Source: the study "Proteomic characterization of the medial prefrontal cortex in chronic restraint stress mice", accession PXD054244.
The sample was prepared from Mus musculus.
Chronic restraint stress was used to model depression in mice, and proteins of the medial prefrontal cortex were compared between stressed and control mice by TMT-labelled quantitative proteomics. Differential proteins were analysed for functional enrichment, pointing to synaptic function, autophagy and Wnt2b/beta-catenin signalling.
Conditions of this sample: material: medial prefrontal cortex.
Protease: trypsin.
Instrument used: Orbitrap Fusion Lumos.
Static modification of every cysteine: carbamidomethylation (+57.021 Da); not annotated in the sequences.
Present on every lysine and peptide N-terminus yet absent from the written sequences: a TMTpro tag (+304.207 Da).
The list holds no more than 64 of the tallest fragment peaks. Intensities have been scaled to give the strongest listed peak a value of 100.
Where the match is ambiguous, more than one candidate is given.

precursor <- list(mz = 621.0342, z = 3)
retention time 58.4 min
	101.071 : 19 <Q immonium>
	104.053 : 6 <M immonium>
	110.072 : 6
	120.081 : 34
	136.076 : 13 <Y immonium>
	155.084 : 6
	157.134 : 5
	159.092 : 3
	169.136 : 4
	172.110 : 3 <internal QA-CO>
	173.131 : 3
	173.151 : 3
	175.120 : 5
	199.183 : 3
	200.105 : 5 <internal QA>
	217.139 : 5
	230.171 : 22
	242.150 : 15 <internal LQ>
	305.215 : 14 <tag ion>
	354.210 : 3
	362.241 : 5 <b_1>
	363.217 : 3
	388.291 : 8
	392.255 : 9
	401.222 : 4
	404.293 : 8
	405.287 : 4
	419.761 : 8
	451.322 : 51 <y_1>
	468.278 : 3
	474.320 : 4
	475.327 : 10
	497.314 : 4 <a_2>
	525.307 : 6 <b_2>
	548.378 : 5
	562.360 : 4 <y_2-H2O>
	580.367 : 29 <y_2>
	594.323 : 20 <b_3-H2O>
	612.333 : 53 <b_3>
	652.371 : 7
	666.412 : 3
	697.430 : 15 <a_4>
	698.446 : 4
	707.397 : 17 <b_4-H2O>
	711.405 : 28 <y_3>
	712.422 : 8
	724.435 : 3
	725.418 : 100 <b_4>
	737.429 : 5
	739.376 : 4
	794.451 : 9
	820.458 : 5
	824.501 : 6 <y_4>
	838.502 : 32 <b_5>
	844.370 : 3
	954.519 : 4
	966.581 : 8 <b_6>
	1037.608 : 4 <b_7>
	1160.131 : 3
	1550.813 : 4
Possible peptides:
1. GYSILQAIMEK, probability 99%
Modified residues: only the fixed ones
Theoretical neutral mass: 1860.0676 Da
Precursor error: +7.1 ppm
Explained intensity: 67%
Bond coverage: 10 of 10
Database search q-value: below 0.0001
Neutral mass: 1860.081 Da
Order not shown by the fragments: none